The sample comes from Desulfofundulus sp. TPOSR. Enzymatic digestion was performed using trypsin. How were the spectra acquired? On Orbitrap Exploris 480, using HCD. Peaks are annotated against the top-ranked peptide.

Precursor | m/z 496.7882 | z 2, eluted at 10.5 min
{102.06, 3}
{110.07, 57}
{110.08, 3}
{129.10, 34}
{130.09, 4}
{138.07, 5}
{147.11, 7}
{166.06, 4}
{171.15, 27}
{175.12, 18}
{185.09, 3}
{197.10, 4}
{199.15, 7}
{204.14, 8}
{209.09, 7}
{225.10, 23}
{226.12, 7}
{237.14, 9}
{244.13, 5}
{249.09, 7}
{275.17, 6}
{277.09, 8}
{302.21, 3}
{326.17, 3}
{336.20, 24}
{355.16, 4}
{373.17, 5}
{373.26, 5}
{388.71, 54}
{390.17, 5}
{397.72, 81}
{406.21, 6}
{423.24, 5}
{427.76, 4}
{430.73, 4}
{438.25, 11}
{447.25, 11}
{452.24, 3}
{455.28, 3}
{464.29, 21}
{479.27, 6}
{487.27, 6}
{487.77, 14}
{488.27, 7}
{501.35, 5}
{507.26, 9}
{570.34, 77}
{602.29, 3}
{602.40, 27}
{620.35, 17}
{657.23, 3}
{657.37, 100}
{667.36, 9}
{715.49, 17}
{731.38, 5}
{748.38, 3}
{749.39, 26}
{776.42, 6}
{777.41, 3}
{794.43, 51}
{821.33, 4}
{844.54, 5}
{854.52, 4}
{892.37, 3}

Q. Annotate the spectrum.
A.
mz,ion
175.12,y(1) +R
570.34,y(5)
657.37,y(6) +S
794.43,y(7) +H
397.72,y(7)^2+
447.25,y(8)^2+ +V
199.15,b(2) +VV
336.20,b(3) +H
423.24,b(4) +S
455.28,y(4)-H2O
776.42,y(7)-H2O
777.41,y(7)-NH3
388.71,y(7)-H2O^2+
438.25,y(8)-H2O^2+
171.15,a(2)
185.09,int. SP
197.10,int. HS-CO
225.10,int. HS
237.14,int. VH
110.07,immonium H

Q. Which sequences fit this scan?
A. VVHSPNLAR [0.99]
Looks chimeric with: DKELTMAGK [z=2] - y(1) 147.11, y(2) 204.14, b(2) 244.13, y(3) 275.17, b(3) 373.17, y(4) 406.21, y(5) 507.26, y(6) 620.35, y(7) 749.39